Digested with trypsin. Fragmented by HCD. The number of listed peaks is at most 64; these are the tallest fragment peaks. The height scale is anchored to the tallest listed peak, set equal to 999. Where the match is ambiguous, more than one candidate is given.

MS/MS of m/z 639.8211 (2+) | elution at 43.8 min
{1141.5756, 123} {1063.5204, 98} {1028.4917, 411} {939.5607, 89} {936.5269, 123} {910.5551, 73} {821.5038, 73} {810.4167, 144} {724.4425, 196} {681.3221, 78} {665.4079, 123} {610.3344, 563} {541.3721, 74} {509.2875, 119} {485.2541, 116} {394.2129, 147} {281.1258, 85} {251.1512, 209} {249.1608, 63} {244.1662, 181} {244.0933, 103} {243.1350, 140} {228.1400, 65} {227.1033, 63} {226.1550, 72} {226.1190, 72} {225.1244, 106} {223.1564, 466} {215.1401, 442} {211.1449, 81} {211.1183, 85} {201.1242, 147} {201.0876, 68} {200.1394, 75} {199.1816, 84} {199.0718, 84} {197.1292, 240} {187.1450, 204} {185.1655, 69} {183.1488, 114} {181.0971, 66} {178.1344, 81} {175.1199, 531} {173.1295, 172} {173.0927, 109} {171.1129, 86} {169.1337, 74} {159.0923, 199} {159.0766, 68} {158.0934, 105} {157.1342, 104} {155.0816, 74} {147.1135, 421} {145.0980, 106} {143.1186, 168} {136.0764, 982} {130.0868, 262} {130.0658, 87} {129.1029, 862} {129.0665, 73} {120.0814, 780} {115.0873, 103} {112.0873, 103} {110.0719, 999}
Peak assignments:
110.07  immonium H
112.09  immonium R-NH3
120.08  immonium F
136.08  immonium Y
158.09  y1-NH3
175.12  y1
223.16  a2
251.15  b2
485.25  y3
810.42  y6
1028.49  y8
1141.58  y9
Putative peptide: HISMPIDFYR, near certain, 99%
Elemental formula: C59H87N15O15S
Calculated monoisotopic mass: 1277.6227 Da
Error: +3.9 ppm
Matched intensity: 40%
Cleavages seen: 5 of 9
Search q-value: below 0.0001
Observed mass: 1277.628 Da
Residues whose order the peaks leave open: S3-M4, P5-D7, F8-Y9